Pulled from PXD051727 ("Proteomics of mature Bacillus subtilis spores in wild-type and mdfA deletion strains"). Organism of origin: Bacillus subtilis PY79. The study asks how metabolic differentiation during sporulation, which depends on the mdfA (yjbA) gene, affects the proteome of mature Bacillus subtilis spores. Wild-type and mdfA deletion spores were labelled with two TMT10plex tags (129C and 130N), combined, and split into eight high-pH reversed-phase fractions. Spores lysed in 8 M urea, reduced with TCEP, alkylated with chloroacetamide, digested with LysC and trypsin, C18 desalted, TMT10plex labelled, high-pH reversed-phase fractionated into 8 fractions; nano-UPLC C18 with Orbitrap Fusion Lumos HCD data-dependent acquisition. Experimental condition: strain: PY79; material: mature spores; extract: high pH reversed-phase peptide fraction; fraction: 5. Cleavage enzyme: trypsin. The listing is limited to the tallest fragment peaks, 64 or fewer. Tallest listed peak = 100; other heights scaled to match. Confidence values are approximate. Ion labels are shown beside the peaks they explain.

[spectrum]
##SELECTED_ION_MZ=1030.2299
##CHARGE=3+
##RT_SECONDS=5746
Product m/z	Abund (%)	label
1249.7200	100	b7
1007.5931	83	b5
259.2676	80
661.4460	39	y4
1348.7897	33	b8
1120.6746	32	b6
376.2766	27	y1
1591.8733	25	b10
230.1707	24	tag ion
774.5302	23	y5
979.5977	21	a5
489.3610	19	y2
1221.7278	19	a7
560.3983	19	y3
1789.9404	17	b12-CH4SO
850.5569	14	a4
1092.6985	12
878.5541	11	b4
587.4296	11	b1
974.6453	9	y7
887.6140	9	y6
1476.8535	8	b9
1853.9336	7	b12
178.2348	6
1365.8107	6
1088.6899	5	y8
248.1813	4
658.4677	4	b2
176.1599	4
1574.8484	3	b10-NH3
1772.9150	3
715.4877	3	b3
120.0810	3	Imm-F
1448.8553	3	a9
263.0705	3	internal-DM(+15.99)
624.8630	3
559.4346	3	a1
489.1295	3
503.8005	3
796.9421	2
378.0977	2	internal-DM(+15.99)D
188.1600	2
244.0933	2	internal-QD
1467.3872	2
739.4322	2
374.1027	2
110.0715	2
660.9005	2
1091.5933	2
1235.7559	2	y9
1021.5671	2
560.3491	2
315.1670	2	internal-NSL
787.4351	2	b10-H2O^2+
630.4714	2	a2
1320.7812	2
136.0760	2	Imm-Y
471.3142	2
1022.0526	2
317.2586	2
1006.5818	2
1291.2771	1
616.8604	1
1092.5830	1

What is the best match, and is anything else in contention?
(+229.16)-K(+229.16)AGYEIEVQDM(+15.99)DFNSLITALK(+229.16)
Assignment confidence: confident, 99%
Next best: none

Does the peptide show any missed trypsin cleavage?
1 (after K1).

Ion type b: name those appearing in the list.
b1, b2, b3, b4, b5, b6, b7, b8, b9, b10 and b12.

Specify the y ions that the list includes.
y1, y2, y3, y4, y5, y6, y7, y8 and y9.